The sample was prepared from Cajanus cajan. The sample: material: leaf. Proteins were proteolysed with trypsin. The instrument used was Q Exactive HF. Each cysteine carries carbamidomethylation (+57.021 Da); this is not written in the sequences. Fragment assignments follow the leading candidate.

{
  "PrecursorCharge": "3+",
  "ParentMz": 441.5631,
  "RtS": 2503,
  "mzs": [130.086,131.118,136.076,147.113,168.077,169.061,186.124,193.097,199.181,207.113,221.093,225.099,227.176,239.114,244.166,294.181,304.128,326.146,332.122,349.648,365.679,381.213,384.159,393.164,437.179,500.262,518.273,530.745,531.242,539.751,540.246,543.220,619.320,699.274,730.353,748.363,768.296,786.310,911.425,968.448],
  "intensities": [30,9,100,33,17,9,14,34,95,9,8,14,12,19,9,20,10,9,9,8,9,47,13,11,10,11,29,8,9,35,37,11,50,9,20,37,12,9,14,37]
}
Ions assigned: {"130.086": "y1-NH3", "136.076": "imm(Y)", "147.113": "y1", "193.097": "int. GY-CO", "199.181": "a2", "221.093": "int. GY", "225.099": "int. HS", "227.176": "b2", "239.114": "int. TH", "294.181": "y2", "326.146": "int. THS", "365.679": "y6-H2O^2", "381.213": "y3", "500.262": "y4-H2O", "518.273": "y4", "539.751": "y9-H2O^2", "540.246": "y9-NH3^2", "619.320": "y5", "730.353": "y6-H2O", "748.363": "y6", "911.425": "y7", "968.448": "y8"}
Putative IDs:
  IIQGYETHSFK (confidence 99%)
Molecular formula: C61H91N15O18; Calculated mass: 1321.6667 Da; Intensity explained: 79%; Backbone bonds with an ion: 9 of 10; Precursor neutral mass: 1321.667 Da